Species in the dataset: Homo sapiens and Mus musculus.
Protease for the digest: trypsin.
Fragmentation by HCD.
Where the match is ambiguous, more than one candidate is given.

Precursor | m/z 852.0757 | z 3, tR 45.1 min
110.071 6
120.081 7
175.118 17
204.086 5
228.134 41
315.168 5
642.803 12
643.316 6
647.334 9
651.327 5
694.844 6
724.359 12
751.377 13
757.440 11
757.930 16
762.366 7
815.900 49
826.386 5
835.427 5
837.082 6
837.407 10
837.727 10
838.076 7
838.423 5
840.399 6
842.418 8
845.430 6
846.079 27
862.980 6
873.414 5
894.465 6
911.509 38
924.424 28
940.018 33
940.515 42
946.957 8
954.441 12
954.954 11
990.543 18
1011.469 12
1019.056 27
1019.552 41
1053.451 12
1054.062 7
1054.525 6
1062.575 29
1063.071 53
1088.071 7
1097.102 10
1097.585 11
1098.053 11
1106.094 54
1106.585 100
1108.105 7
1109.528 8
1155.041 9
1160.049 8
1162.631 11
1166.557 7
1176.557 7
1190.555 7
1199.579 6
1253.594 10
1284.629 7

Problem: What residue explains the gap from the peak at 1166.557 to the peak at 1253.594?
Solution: Observed difference: 87.037. Matching residue: serine (S). Residue mass: 87.032.

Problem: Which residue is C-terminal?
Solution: Arginine, written R.

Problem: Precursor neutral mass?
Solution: Mass (neutral) 2553.205 Da, computed as (m/z − 1.00728) × 3.

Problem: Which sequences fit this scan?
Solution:
1) AFTGREFDELSPSAQRDACLNAR [99%]

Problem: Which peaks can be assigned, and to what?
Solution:
y15++: 815.900
b8: 924.424
precursor-H2O+++: 846.079
y1: 175.118
y14++: 751.377
b17++: 954.441
b9: 1053.451
y12-NH3++: 642.803
y18++: 1011.469
b11: 1253.594
y6: 647.334
b21++: 1155.041
y17++: 946.957
y20-NH3++: 1109.528
y21-NH3++: 1160.049
y12-NH3: 1284.629
b22++: 1190.555
y7: 762.366
b10: 1166.557
imm F: 120.081
y13++: 694.844
y12++: 651.327
y16++: 873.414

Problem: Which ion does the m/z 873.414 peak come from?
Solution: m/z 873.414: y16++, the last 16 residues (DELSPSAQRDACLNAR), charge 2+.

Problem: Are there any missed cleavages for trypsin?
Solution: The sequence shows 2: after R5 and R16.

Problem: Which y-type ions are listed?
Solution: y1, y6, y7, y12, y13, y14, y15, y16, y17 and y18.

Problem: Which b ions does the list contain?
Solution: b8, b9, b10, b11, b17, b21 and b22.